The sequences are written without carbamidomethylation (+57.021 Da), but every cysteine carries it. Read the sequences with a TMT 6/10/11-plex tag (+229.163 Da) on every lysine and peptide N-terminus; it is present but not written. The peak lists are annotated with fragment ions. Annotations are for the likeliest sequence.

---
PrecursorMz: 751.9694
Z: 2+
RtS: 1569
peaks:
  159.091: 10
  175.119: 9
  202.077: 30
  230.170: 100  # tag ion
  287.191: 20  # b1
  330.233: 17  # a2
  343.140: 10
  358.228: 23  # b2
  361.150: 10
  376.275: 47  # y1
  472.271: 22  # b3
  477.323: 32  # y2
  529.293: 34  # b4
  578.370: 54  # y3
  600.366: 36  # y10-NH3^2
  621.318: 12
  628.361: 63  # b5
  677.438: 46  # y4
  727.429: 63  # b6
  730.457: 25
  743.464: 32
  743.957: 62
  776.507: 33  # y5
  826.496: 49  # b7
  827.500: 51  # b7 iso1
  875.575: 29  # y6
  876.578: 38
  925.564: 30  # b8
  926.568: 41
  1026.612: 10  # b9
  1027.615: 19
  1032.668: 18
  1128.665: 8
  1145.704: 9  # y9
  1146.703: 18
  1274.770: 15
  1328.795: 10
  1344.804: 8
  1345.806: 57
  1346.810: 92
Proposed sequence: GANGVVVVTTK
Chance of being right: 0.99
Mods: only the fixed ones; Molecular formula: C61[13C]8H121N15[15N]2O19; Monoisotopic mass: 1501.9234 Da; Error: +0.6 ppm; Precursor neutral mass: 1501.924 Da; Residues whose order the peaks leave open: none

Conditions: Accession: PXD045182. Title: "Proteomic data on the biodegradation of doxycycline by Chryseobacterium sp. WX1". This one is from Chryseobacterium sp. P567. Conditions of this sample: strain: WX1; material: cells; time: 24 h; medium: doxycycline degradation medium. The sample was digested using trypsin. The spectra come from Orbitrap Exploris 480, and fragmentation was by HCD.